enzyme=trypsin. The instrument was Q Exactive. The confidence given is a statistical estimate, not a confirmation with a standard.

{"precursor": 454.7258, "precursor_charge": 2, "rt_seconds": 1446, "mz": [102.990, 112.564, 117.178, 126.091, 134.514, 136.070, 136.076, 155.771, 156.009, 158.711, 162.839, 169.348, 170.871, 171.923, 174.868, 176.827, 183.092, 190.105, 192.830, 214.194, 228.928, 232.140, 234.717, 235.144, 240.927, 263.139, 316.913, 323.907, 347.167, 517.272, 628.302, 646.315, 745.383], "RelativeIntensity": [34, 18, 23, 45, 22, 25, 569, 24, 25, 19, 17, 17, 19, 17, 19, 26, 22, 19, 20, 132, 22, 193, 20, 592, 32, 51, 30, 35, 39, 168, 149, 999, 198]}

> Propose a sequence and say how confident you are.
YVEK[Acetyl]DGR [99%]

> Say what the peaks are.
126.091 immonium K(ac)-NH3, 136.076 immonium Y, 232.140 y2, 235.144 a2, 263.139 b2, 347.167 y3, 517.272 y4, 628.302 y5-H2O, 646.315 y5, 745.383 y6

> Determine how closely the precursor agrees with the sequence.
Error in ppm: -3.2 (calculated m/z 454.7272).

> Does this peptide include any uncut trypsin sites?
Missed cleavages: none.

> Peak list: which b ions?
b2.

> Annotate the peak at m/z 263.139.
m/z 263.139 is assigned as b2, that is, the first 2 residues (YV), charge 1+.